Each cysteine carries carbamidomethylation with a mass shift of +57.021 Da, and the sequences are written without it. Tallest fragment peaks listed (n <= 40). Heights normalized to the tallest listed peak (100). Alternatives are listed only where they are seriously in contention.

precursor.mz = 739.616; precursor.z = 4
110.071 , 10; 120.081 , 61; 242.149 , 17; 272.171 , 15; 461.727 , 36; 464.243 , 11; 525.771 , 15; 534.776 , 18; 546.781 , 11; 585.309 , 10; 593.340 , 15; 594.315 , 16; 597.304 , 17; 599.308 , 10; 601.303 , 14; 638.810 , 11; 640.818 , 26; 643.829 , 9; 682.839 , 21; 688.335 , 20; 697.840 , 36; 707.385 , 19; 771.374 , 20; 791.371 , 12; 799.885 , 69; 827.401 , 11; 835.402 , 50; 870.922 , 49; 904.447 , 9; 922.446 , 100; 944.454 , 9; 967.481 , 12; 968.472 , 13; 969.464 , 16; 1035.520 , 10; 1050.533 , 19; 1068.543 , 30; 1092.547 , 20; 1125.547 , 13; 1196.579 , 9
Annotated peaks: 464.243 y4, 601.303 y5 +H, 688.335 y6 +S, 922.446 y8 +PH, 461.727 y8(2+), 1092.547 y10 +GL, 546.781 y10(2+), 597.304 y11(2+) +T, 640.818 y12(2+) +S, 697.840 y13(2+) +N, 771.374 y14(2+) +F, 799.885 y15(2+) +G, 835.402 y16(2+) +A, 870.922 y17(2+) +A, 944.454 y18(2+) +F, 242.149 b2 +LQ, 593.340 b5 +TLH, 1068.543 b9, 534.776 b9(2+), 643.829 b11(2+) +FA, 791.371 y15-NH3(2+), 1050.533 b9-H2O, 525.771 b9-H2O(2+), 599.308 b10-H2O(2+), 1125.547 b21-H2O(2+), 110.071 imm H, 120.081 imm F
First choice: LQTLHPYNTFAAGFNSTGLPHSHSTTR, 99%
From protein: Neuroligin-3 (NLGN3, Q9NZ94)
Taxon: Homo sapiens

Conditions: The sample analysed here came from Homo sapiens. How were the ions fragmented? By HCD.